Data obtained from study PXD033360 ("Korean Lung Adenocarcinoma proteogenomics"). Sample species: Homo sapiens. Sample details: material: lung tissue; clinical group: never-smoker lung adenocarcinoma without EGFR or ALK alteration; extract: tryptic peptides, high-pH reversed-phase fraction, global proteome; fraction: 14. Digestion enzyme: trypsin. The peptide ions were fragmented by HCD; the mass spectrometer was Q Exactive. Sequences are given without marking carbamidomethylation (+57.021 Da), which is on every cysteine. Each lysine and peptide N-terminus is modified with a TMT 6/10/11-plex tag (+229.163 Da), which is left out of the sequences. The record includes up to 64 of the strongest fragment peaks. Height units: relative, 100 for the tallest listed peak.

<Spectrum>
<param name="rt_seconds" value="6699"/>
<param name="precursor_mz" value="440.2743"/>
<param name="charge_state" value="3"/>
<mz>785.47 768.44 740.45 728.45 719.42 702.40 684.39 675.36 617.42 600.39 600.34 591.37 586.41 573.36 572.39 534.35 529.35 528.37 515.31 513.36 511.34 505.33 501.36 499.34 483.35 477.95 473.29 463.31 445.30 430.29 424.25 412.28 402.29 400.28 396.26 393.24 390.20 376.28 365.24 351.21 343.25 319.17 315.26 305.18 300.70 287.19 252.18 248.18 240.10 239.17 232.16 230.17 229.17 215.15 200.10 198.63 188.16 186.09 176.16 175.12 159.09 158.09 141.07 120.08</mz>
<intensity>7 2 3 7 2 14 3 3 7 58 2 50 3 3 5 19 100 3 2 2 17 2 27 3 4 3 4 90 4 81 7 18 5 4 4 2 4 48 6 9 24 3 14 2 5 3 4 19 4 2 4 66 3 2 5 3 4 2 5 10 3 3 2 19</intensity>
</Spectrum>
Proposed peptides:
1) ISVAQGASK [0.99]
PTMs: only the fixed ones | Chemical formula: C52[13C]8H105N13[15N]2O17 | Calculated monoisotopic mass: 1317.8022 Da | Share of listed intensity explained: 81% | Bond coverage: 8 of 8 | Stretches of unproven order: none
Interpreted peaks: 376.28 y1 | 463.31 y2 | 232.16 y2(2+) | 534.35 y3 | 591.37 y4 | 719.42 y5 | 343.25 b1 | 430.29 b2 | 529.35 b3 | 600.39 b4 | 728.45 b5 | 785.47 b6 | 445.30 y2-H2O | 573.36 y4-H2O | 702.40 y5-NH3 | 351.21 y5-H2O(2+) | 412.28 b2-H2O | 511.34 b3-H2O | 768.44 b6-NH3 | 315.26 a1 | 402.29 a2 | 501.36 a3 | 572.39 a4 | 158.09 int QG-CO | 186.09 int QG | 200.10 int AQ | 230.17 cleaved tag